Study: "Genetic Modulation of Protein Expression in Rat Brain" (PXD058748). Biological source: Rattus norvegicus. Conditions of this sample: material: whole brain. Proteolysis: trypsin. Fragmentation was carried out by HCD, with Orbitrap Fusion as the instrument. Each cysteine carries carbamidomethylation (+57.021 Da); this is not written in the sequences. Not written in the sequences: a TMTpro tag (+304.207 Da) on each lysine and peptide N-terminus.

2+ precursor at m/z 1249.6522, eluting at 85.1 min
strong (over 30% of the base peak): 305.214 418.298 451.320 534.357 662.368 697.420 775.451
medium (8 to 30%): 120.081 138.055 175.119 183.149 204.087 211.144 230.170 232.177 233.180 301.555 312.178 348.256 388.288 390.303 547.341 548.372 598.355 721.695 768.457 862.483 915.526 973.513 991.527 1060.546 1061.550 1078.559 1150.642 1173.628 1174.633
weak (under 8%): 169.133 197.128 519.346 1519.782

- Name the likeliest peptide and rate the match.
  LEDLSESIVNDFAYM(ox)K
Match probability: 99%

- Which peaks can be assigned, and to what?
  662.368	b_3
451.320	y_1
418.298	b_1
305.214	whole tag
534.357	y_2-CH4SO
775.451	b_4
697.420	y_3-CH4SO
390.303	a_1
547.341	b_2
991.527	b_6
915.526	y_5-CH4SO
1078.559	b_7
120.081	Imm-F
862.483	b_5
768.457	y_4-CH4SO
1061.550	b_7-H2O iso1
1174.633	b_8-H2O iso1
1060.546	b_7-H2O
1173.628	b_8-H2O
973.513	b_6-H2O
598.355	y_2
1519.782	b_11
519.346	a_2

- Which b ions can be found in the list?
  b1, b2, b3, b4, b5, b6, b7 and b11.

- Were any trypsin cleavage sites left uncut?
  Count: 0.